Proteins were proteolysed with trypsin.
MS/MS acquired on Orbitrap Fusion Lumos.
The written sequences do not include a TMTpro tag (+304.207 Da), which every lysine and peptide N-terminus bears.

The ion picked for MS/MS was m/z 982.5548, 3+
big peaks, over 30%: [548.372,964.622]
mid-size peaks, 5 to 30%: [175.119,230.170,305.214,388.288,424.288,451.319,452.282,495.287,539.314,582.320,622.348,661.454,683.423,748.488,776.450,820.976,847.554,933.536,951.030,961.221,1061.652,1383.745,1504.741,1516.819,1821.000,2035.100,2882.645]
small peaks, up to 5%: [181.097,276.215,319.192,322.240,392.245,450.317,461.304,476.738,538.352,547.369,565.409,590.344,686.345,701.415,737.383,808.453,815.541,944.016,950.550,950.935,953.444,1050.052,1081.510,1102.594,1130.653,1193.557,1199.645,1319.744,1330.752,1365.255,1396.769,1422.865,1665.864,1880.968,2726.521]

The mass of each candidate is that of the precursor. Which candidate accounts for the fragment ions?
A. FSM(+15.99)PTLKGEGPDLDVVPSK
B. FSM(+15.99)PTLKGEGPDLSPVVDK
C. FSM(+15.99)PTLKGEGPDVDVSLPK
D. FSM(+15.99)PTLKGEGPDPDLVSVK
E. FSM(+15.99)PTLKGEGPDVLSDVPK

FSM(+15.99)PTLKGEGPDVDVSLPK, candidate C. How many b and y ions match? 10 for A, 9 for B, 15 for C, 9 for D and 11 for E.

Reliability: 99%
What each peak is: 548.372 -> y2+; 451.319 -> y1+; 305.214 -> intact tag; 452.282 -> b1+; 539.314 -> b2+; 748.488 -> y4+; 661.454 -> y3+; 2035.100 -> b14-CH4SO+; 622.348 -> b3-CH4SO+; 847.554 -> y5+; 933.536 -> b6-CH4SO+; 1821.000 -> b12-CH4SO+; 961.221 -> prec-CH4SO+++; 1061.652 -> y7+; 1516.819 -> y12+; 1050.052 -> b14++; 808.453 -> b9++; 1330.752 -> y10+; 686.345 -> b3+; 1422.865 -> b8-CH4SO+; 1199.645 -> b17++; 1130.653 -> y16++